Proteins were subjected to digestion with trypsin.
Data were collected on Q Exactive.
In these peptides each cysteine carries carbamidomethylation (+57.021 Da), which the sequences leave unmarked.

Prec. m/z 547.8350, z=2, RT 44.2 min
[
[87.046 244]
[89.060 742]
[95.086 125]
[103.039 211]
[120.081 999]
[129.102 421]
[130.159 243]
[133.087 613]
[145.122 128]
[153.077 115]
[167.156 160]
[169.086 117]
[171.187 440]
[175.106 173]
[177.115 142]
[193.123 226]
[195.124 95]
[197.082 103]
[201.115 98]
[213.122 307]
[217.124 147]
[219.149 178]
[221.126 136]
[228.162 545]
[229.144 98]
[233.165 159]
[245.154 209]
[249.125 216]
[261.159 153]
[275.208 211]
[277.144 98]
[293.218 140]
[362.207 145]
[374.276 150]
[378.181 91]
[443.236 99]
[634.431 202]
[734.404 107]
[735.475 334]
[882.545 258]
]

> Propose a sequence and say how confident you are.
(ac)-AVFTFIVKK (0.99)

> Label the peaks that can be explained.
[(275.208, "y2"), (374.276, "y3"), (634.431, "y5"), (735.475, "y6"), (882.545, "y7"), (213.122, "b2"), (129.102, "y1-H2O"), (362.207, "int(TFI)"), (120.081, "imm(F)")]

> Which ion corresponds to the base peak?
The peak at m/z 120.081 is imm(F): the immonium ion of phenylalanine.

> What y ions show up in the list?
y2, y3, y5, y6 and y7.